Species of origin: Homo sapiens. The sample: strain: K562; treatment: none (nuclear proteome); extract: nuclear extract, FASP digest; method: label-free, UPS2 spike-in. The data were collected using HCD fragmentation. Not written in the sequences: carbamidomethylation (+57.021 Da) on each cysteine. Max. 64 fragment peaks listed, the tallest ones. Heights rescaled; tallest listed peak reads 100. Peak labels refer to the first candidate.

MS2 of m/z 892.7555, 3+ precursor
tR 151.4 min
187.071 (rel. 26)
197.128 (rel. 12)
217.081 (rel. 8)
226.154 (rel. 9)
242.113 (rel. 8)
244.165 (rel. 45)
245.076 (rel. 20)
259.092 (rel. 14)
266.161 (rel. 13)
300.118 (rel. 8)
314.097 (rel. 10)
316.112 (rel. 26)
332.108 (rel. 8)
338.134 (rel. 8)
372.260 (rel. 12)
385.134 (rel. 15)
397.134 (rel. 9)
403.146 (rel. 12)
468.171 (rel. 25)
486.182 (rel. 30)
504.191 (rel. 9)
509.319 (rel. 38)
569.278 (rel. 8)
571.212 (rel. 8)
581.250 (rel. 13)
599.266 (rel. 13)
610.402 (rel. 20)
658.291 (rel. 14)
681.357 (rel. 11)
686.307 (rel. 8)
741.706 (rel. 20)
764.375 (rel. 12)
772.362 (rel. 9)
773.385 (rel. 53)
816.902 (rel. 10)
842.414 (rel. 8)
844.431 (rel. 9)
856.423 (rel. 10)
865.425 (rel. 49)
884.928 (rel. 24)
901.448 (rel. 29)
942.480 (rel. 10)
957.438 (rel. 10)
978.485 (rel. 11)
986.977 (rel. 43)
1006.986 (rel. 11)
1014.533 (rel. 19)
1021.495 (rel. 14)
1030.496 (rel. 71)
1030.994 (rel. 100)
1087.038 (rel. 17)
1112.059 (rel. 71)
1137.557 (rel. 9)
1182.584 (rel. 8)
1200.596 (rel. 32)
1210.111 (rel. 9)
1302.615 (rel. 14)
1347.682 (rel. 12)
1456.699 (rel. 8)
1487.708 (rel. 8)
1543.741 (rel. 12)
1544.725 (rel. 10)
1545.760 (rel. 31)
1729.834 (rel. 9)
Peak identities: 187.071 -> b2+; 217.081 -> int ES; 226.154 -> y2-H2O+; 242.113 -> int GPS; 244.165 -> y2+; 245.076 -> int DE; 266.161 -> int HK; 314.097 -> int DES-H2O; 316.112 -> b3+; 332.108 -> int DES; 372.260 -> y3+; 385.134 -> b4-H2O+; 403.146 -> b4+; 486.182 -> b5-H2O+; 504.191 -> b5+; 509.319 -> y4+; 599.266 -> b6-H2O+; 681.357 -> y6+; 764.375 -> y14-H2O++; 773.385 -> y14++; 816.902 -> y15++; 844.431 -> y7+; 856.423 -> y16-H2O++; 865.425 -> y16++; 884.928 -> y17-H2O++; 901.448 -> y8+; 986.977 -> y18++; 1014.533 -> y9+; 1021.495 -> y19-H2O++; 1030.496 -> y19++; 1030.994 -> y19++ isotope; 1087.038 -> y20++; 1137.557 -> y21++; 1182.584 -> y11-H2O+; 1200.596 -> y11+; 1545.760 -> y14+; 1729.834 -> y16+
Top candidate: ADESTISWGPSPTFGELGYGDHKPK
Est. probability: 99%
Alternative assignments: -
Modified residues: none
Molecular formula: C120H174N30O40
Error: -2.1 ppm
Share of listed intensity explained: 70%
Protein match: Protein RCC2 (RCC2, Q9P258)
Organism: Homo sapiens